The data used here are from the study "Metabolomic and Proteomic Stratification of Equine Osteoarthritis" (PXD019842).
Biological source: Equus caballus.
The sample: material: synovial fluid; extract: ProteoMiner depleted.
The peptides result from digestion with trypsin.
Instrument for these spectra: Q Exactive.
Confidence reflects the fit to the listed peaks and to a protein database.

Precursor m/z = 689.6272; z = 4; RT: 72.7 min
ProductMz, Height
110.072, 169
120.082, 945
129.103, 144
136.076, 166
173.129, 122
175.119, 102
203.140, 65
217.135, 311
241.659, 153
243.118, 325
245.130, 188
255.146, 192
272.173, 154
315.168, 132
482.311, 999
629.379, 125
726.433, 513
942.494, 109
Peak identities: 175.119 is y(1) | 272.173 is y(2) | 482.311 is y(4) | 241.659 is y(4)(2+) | 629.379 is y(5) | 726.433 is y(6) | 315.168 is b(3) | 255.146 is y(2)-NH3 | 173.129 is a(2) | 217.135 is internal FP-CO | 245.130 is internal FP | 110.072 is imm. H | 120.082 is imm. F
Top hit: LSNLLQLHLQHNNLDEFPFPLPR, 90%
Formula: C127H195N35O34; Error: +6.9 ppm; Intensity explained: 84%; Bonds covered: 6 of 22; Protein match: Osteomodulin (OMD, F6ZRQ3); Taxon: Equus caballus; Measured neutral mass: 2754.480 Da